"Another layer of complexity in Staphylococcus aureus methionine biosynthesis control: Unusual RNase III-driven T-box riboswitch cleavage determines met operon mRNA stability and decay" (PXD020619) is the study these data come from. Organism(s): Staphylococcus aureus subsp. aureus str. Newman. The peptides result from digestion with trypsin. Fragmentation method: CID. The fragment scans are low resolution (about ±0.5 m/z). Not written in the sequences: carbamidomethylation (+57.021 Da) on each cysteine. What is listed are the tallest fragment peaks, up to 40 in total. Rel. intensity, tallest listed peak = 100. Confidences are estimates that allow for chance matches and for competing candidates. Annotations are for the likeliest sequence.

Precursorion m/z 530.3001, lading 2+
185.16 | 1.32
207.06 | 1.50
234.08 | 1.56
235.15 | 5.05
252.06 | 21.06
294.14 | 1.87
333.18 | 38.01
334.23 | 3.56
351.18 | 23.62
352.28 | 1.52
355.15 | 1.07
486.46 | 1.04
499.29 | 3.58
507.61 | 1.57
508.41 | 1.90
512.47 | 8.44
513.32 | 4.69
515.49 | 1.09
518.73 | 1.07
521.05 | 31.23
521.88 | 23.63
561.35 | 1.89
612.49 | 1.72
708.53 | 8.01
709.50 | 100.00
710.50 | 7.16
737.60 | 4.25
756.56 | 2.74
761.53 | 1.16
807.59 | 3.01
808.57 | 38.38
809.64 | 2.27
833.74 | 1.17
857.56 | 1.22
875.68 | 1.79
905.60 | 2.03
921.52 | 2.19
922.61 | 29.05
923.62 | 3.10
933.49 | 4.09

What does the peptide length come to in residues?
The peptide is 9 residues long.

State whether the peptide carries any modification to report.
Yep: a heavy SILAC label on R9.

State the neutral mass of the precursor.
Mass (neutral) 1058.586 Da, computed as (m/z − 1.00728) × 2.

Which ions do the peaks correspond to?
y1 +R(+10.01) (185.16); y4 +TVN (499.29); y6 +PI (709.50); y7 +V (808.57); y8 +N (922.61); b2 +HN (252.06); b3 +V (351.18); b5 +PI (561.35); y8-NH3 (905.60); b2-NH3 (235.15); b3-H2O (333.18); precursor-H2O++ (521.05); b3 M+1 (352.28); y6 M+1 (710.50); y7 M+1 (809.64); y8 M+1 (923.62)

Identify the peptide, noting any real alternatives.
HNVPITVNR(+10.01)
Confidence in the match: very strong

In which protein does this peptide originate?
Glutamate-1-semialdehyde 2,1-aminomutase 1 (hemL1, A6QHK1), residues 343 to 351.

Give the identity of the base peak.
The identity of the m/z 709.50 peak is y6: the last 6 residues (PITVNR), charge 1+.